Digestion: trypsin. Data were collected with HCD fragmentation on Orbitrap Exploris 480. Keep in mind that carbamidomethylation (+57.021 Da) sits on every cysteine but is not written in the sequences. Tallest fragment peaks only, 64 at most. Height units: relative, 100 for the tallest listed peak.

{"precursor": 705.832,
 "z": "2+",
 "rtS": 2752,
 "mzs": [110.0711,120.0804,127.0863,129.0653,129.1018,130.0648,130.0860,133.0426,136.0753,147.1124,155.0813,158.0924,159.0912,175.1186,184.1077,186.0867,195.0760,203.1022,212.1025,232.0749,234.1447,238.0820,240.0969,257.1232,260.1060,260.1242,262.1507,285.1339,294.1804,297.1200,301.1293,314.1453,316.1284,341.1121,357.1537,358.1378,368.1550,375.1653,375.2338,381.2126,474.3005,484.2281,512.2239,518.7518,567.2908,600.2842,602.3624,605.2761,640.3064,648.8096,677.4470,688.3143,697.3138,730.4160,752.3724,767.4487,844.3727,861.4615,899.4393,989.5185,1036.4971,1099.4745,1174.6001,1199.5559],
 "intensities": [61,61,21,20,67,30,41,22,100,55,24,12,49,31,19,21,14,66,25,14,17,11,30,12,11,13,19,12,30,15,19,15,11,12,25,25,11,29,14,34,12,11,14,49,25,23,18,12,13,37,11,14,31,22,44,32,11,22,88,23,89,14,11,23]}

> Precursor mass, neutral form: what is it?
It comes to 1409.649 Da, via (m/z − 1.00728) × 2.

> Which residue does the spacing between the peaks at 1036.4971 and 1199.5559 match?
With a residue mass of 163.0633, tyrosine (Y) matches the gap of 163.0588.

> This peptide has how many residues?
It has 11 residues.

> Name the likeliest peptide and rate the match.
NPYHFGQWSFK
Confidence: confident, 99%

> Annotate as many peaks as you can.
110.0711 imm H | 120.0804 imm F | 129.1018 y1-H2O | 130.0860 y1-NH3 | 136.0753 imm Y | 147.1124 y1 | 158.0924 GQ-CO internal | 159.0912 imm W | 184.1077 a2 | 186.0867 GQ internal | 195.0760 b2-NH3 | 212.1025 b2 | 285.1339 HF internal | 294.1804 y2 | 301.1293 YH internal | 357.1537 b3-H2O | 358.1378 b3-NH3 | 375.1653 b3 | 381.2126 y3 | 484.2281 a4 | 512.2239 b4 | 518.7518 y8^2 | 567.2908 y4 | 600.2842 y9^2 | 648.8096 y10^2 | 697.3138 prec-NH3^2 | 752.3724 y6 | 844.3727 b7 | 899.4393 y7 | 1036.4971 y8 | 1099.4745 b9-H2O | 1199.5559 y9